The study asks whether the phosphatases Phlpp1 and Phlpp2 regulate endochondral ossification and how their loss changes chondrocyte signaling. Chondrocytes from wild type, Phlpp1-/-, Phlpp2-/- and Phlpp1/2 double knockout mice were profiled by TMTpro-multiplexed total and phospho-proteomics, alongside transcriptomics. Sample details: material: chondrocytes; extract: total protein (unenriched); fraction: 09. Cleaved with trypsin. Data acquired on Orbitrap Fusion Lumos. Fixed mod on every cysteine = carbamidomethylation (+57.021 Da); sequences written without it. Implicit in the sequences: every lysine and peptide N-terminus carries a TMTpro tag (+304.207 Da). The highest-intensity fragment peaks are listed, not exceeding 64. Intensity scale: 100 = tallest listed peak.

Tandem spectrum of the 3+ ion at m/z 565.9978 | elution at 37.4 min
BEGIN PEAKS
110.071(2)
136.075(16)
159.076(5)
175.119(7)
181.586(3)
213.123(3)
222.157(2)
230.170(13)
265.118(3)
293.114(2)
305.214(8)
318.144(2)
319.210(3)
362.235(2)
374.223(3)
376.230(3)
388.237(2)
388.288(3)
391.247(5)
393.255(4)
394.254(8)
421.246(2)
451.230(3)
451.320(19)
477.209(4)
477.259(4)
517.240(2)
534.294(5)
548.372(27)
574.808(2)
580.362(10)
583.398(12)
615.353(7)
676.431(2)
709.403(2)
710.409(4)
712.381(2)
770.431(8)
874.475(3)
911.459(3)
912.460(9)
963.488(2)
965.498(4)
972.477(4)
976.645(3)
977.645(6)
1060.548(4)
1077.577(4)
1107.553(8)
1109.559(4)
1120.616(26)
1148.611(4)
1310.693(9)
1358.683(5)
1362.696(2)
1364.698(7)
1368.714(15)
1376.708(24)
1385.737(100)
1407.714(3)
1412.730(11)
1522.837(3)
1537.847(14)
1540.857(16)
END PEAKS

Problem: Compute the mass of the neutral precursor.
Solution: 1694.972 Da = 3 × (m/z − 1.00728).

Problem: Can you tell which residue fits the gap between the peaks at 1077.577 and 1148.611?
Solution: Peak-to-peak difference 71.034; matches alanine (A), residue mass 71.037.

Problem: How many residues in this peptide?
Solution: A total of 11 residues.

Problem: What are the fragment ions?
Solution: 451.320 is y1 +K, 548.372 is y2 +P, 676.431 is y4 +GA, 362.235 is b1 +G, 1077.577 is b8, 1148.611 is b9 +A, 574.808 is b9++, 615.353 is b3-NH3, 1060.548 is b8-NH3, 1120.616 is a9, 136.075 is immonium Y, 305.214 is intact tag

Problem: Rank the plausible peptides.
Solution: GNRPGYAGAPK (0.99)